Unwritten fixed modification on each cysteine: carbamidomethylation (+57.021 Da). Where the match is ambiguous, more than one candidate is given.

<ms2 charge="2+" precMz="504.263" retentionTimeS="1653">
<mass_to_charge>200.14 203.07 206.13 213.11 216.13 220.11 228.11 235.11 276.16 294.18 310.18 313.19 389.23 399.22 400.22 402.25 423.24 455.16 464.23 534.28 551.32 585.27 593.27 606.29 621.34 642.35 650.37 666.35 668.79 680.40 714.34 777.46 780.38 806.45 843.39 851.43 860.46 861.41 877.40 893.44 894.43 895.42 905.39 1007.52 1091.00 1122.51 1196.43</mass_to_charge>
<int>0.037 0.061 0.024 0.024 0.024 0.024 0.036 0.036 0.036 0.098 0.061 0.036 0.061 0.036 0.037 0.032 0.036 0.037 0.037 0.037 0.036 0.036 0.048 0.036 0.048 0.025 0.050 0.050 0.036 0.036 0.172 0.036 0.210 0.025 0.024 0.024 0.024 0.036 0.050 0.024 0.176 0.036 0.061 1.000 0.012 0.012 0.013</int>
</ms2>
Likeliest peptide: LNNDQLYK
Match confidence: 99%
Mods: none; Chemical formula: C44H70N12O15; Calculated mass: 1006.5084 Da; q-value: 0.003; Order not shown by the fragments: none
Fragment annotation: y2 at 310.18, y4 at 551.32, y4++ at 276.16, y5 at 666.35, y6 at 780.38, y7 at 894.43, b5 at 585.27, b7 at 861.41, y7-NH3 at 877.40, b7-H2O at 843.39, a2 at 200.14, precursor at 1007.52

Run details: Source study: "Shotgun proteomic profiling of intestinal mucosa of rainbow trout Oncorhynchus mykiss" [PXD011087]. Organism of origin: Oncorhynchus mykiss. Conditions of this sample: material: posterior intestinal mucosa; treatment: Yersinia ruckeri biotype 2 (A7959-11) bath exposure; time: 3 days post exposure; extract: FASP tryptic digest. Proteins were digested with trypsin. The instrument in this experiment was TripleTOF 5600.